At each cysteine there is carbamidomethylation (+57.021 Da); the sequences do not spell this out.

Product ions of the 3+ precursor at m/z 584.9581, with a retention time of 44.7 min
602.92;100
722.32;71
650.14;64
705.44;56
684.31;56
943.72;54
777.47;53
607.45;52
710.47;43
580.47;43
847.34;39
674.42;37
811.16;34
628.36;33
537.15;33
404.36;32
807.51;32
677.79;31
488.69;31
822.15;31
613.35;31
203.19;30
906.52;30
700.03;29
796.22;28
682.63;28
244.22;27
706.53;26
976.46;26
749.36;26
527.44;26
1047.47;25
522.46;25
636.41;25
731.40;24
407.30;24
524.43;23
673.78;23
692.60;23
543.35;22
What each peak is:
244.22  y2 +PK
407.30  y3 +Y
607.45  y5 +TV
777.47  y7 +AV
906.52  y8 +E
628.36  y11++ +EGY
684.31  b6
847.34  b7 +Y
976.46  b8 +E
488.69  b8++
1047.47  b9 +A
524.43  b9++
673.78  b12++ +VTV
Possible sequences:
  M(+15.99)RPPEGYEAVTVYPK, 0.99
Modifications: oxidation on M1; Chemical formula: C79H121N19O24S; Precursor mass error: -1.6 ppm; Explained intensity: 31%; Backbone bonds with an ion: 8 of 14; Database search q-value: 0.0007; Protein: PDZ and LIM domain protein 3 (PDLIM3, A0A6J0UD35); Organism: Pogona vitticeps; Order not shown by the fragments: M1-P4, E5-G6, T11-V12, P14-K15

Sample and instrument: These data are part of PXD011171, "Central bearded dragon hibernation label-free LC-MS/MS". Sample organism: Pogona vitticeps. The proteins were cleaved with trypsin. Instrument | Orbitrap Fusion Lumos. Fragment masses are of low resolution, good to about 0.5 m/z.